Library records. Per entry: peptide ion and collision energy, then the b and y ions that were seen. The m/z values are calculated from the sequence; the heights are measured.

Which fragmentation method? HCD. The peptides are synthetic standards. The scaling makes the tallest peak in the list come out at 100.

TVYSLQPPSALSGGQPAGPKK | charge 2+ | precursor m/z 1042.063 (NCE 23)
1391.764 : 100.00 y15
696.386 : 39.99 y15²⁺
692.361 : 22.00 b6
942.005 : 11.00 y19²⁺
760.415 : 8.00 y16²⁺
1519.823 : 8.00 y16
860.473 : 7.00 y18²⁺
564.303 : 6.00 b5
1294.711 : 6.00 y14
451.219 : 5.00 b4
364.187 : 4.00 b3
597.372 : 4.00 y6
926.505 : 4.00 y10
201.123 : 3.00 b2
429.282 : 2.00 y4
789.414 : 2.00 b7
839.473 : 2.00 y9
1039.589 : 2.00 y11
1486.754 : 2.00 b15

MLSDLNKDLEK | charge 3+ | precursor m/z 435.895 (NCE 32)
531.277 : 100.00 y9²⁺
147.113 : 54.00 y1
746.404 : 48.00 y6
504.266 : 41.99 y4
587.819 : 39.99 y10²⁺
430.248 : 35.01 y7²⁺
389.239 : 31.01 y3
632.361 : 30.00 y5
487.761 : 25.00 y8²⁺
859.488 : 24.00 y7
276.155 : 18.01 y2
974.515 : 18.01 y8
1061.547 : 18.01 y9
245.132 : 15.00 b2
373.706 : 9.00 y6²⁺
674.318 : 5.00 b6
447.191 : 3.00 b4
316.684 : 2.00 y5²⁺
917.440 : 2.00 b8
332.164 : 1.00 b3

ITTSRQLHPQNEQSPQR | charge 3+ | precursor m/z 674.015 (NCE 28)
542.263 : 100.00 y9²⁺
937.521 : 64.01 b8
1083.518 : 22.00 y9
858.406 : 21.00 y7
469.264 : 18.99 b8²⁺
903.454 : 12.00 y15²⁺
800.462 : 11.00 b7
953.978 : 11.00 y16²⁺
581.820 : 9.00 b10²⁺
615.321 : 8.00 y5
986.465 : 7.00 y8
175.119 : 6.00 y1
487.262 : 6.00 y4
810.908 : 6.00 b14²⁺
744.363 : 5.00 y6
610.792 : 4.00 y10²⁺
638.841 : 4.00 b11²⁺
703.363 : 4.00 b12²⁺
923.464 : 4.00 b16²⁺
215.139 : 3.00 b2
400.230 : 3.00 y3
687.378 : 3.00 b6
767.392 : 3.00 b13²⁺
731.363 : 2.00 y12²⁺

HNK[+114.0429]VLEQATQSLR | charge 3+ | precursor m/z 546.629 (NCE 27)
604.341 : 100.00 y5
675.378 : 87.01 y6
803.437 : 56.01 y7
503.294 : 43.99 y4
593.315 : 32.01 b4
175.119 : 30.00 y1
835.442 : 30.00 b6
706.399 : 29.00 b5
932.480 : 29.00 y8
375.235 : 27.00 y3
482.254 : 27.00 b7²⁺
353.703 : 22.00 b5²⁺
418.225 : 22.00 b6²⁺
517.773 : 20.00 b8²⁺
963.501 : 11.00 b7
302.674 : 10.00 y5²⁺
288.203 : 8.00 y2
568.296 : 8.00 b9²⁺
1045.564 : 8.00 y9
252.109 : 7.00 b2
402.222 : 7.00 y7²⁺
1034.538 : 6.00 b8
297.161 : 5.00 b4²⁺
338.193 : 5.00 y6²⁺
494.247 : 5.00 b3
466.743 : 4.00 y8²⁺